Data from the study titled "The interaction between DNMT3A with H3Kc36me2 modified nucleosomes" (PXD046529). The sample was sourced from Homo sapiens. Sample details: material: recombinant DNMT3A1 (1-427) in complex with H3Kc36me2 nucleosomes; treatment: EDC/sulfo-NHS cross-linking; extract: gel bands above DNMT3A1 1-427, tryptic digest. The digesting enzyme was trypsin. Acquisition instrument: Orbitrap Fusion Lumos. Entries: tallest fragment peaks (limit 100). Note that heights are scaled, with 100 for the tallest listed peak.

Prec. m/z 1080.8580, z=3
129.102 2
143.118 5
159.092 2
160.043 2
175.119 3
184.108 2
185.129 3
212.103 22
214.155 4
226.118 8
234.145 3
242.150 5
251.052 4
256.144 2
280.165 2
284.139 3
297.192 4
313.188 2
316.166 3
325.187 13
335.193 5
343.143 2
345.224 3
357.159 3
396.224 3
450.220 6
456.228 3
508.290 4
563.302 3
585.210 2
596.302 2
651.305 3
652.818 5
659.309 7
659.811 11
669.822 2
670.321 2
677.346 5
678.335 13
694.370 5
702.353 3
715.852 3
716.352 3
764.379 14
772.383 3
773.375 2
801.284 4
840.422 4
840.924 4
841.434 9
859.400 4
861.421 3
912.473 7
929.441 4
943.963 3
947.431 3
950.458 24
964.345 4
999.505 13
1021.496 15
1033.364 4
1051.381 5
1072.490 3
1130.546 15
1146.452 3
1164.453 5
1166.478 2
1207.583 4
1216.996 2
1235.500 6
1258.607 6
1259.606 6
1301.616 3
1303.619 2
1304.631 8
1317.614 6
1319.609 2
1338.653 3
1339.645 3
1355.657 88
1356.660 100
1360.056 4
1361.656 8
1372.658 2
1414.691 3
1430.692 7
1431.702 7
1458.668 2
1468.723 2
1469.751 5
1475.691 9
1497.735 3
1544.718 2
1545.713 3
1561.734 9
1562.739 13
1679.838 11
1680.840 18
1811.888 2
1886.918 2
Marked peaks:
175.119,y1
345.224,y3
508.290,y4
694.370,y5
841.434,y6
912.473,y7
999.505,y8
1130.546,y9
1258.607,y10
1355.657,y11
678.335,y11²⁺
1679.838,y14
840.422,y14²⁺
242.150,b2
313.188,b3
1317.614,b12
659.309,b12²⁺
1430.692,b13
715.852,b13²⁺
1561.734,b14
677.346,y5-NH3
669.822,y11-NH3²⁺
396.224,b4-H2O
1497.735,b14-CH4SO
1544.718,b14-NH3
1475.691,b26-NH3²⁺
143.118,a1
214.155,a2
325.187,internal PNI
343.143,internal MPN
357.159,internal PQM
456.228,internal IMPN
159.092,imm. W
659.811,b12²⁺ iso1
670.321,y11-NH3²⁺ iso1
716.352,b13²⁺ iso1
840.924,y14²⁺ iso1
1259.606,y10 iso1
1356.660,y11 iso1
1431.702,b13 iso1
1545.713,b14-NH3 iso1
1562.739,b14 iso1
1680.840,y14 iso1
Candidate: [+57.0215]-IAATM[+15.9949]ENAQKGEIMPNIPQMSAFWYAVR
Posterior probability: 65%